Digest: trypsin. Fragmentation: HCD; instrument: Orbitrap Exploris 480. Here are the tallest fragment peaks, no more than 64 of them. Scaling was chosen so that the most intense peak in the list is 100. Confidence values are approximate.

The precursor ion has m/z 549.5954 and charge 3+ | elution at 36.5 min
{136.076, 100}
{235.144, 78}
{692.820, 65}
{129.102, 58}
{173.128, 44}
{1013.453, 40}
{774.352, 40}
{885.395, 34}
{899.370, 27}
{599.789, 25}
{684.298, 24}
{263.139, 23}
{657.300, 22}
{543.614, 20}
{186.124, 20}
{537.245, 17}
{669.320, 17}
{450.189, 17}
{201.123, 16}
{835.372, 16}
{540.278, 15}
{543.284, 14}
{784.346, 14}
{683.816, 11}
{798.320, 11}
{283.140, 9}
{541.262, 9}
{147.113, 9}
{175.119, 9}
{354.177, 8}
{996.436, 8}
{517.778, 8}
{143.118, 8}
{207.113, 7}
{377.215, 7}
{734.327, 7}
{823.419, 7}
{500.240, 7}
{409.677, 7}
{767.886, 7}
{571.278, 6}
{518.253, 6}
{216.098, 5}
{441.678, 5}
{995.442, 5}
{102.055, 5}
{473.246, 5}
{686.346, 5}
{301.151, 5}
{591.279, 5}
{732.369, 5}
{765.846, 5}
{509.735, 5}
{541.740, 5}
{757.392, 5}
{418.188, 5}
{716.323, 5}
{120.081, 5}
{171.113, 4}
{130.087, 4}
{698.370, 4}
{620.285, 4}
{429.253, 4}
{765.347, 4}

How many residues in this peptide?
The peptide has 14 residues.

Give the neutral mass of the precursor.
Taking the proton mass 1.00728 off the m/z and then multiplying by 3 gives 1645.764 Da.

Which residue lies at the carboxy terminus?
Arginine [R].

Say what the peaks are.
Imm-Y: 136.076
a_2: 235.144
y_12^2+: 692.820
y_8: 1013.453
y_13^2+: 774.352
y_7: 885.395
y_10^2+: 599.789
b_2: 263.139
y_11^2+: 657.300
internal-GK: 186.124
y_5: 669.320
y_4: 540.278
y_6: 784.346
y_12-H2O^2+: 683.816
y_1: 175.119
y_3: 377.215
y_9^2+: 571.278
y_8-H2O: 995.442
Imm-E: 102.055
internal-DGK: 301.151
y_10-NH3^2+: 591.279
y_13-NH3^2+: 765.846
y_13-H2O^2+: 765.347

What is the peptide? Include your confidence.
- VYADGKQTDEYTTR (very high)

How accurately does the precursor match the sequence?
The error is +3.6 ppm relative to the theoretical m/z of 549.5934.

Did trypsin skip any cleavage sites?
The chain stayed uncut after K6, which makes 1.

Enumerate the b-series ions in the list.
b2.